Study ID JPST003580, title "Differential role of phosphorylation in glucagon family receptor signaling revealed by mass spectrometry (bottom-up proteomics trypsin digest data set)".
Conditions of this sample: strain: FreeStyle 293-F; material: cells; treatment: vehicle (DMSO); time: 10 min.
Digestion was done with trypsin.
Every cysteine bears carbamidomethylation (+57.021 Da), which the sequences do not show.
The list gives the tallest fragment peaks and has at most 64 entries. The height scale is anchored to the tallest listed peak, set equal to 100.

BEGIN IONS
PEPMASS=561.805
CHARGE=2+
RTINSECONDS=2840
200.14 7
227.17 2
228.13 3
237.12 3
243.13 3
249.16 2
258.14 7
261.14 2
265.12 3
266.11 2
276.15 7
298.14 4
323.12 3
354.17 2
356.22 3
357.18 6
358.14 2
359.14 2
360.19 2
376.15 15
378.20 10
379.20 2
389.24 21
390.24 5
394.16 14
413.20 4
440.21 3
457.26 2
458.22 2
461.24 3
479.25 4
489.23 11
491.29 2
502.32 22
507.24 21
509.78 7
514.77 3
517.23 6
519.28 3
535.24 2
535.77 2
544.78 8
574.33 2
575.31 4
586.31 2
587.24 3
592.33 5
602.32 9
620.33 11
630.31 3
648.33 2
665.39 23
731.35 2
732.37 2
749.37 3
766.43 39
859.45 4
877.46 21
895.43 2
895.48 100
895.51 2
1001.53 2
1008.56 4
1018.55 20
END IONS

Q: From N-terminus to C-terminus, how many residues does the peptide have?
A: It has 9 residues.

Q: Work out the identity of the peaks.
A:
276.15 y2
389.24 y3
502.32 y4
665.39 y5
766.43 y6
895.48 y7
1008.56 y8
228.13 b2
357.18 b3
458.22 b4
258.14 y2-H2O
877.46 y7-H2O
440.21 b4-H2O
200.14 a2
227.17 internal LL
237.12 internal TY-CO
243.13 internal IE
265.12 internal TY
356.22 internal LLE
376.15 internal ETY-H2O
378.20 internal TYL
390.24 internal YLL
394.16 internal ETY
491.29 internal TYLL
507.24 internal IETY
519.28 internal YLLE

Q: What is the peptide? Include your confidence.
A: {"NIETYLLEK": "99%"}

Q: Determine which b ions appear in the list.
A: b2, b3 and b4.

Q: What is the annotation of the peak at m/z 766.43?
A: m/z 766.43: y6, the last 6 residues (TYLLEK), charge 1+.